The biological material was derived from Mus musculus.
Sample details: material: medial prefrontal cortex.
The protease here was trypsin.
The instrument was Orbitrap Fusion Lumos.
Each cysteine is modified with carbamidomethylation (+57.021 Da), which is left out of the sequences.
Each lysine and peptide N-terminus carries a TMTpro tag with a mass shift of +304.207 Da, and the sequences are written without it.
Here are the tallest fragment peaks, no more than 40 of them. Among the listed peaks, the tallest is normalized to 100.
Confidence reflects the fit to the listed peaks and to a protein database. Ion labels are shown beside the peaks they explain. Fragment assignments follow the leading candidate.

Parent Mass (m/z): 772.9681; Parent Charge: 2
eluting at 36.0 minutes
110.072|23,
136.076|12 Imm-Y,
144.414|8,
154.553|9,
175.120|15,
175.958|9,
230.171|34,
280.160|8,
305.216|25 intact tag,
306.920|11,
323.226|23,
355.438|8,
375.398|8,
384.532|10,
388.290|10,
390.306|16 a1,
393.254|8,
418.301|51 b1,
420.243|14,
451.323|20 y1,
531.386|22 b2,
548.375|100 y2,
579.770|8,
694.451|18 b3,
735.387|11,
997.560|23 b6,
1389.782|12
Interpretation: LIYTSDPK (98%)
Modified residues: only the fixed ones
Elemental formula: C59[13C]14H119N11[15N]4O20
Monoisotopic mass: 1543.9107 Da
Precursor mass error: +7.1 ppm
Share of listed intensity explained: 56%
Backbone bonds with an ion: 5 of 7
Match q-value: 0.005
From protein: Vacuolar protein sorting 13D (Vps13d, B1ART2)
Protein positions: 863-870
Measured neutral mass: 1543.922 Da